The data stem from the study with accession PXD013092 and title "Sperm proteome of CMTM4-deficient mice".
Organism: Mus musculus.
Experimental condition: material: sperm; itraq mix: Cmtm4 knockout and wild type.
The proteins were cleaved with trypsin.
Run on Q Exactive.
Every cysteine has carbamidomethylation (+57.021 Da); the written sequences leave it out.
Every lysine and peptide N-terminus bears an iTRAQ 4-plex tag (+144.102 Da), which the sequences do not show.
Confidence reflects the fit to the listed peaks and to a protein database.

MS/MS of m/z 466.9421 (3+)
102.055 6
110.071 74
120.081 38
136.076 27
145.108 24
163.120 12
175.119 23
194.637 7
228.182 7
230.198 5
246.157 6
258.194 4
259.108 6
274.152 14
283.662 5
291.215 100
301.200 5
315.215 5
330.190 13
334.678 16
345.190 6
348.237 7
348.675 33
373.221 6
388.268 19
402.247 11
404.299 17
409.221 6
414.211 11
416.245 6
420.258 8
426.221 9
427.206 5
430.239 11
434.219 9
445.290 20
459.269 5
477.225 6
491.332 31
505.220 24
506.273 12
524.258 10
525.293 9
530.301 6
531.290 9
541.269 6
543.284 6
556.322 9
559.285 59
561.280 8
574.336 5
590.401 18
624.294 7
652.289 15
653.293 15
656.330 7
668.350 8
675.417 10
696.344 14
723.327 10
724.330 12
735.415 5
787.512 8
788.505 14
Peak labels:
291.215 → y1 +K
404.299 → y2 +I
491.332 → y3 +S
590.401 → y4 +V
274.152 → b1 +E
373.221 → b2 +V
430.239 → b3 +G
559.285 → b4 +E
696.344 → b5 +H
348.675 → b5²⁺
541.269 → b4-H2O
246.157 → a1
402.247 → a3
531.290 → a4
668.350 → a5
102.055 → Imm-E
110.071 → Imm-H
145.108 → whole tag
Matches:
#1 EVGEHLVSIK, probability 99%
Molecular formula: C57[13C]6H107N15[15N]2O18
Monoisotopic mass: 1397.8122 Da
Precursor error: -5.5 ppm
Matched intensity: 48%
Species: Mus musculus
Neutral mass: 1397.804 Da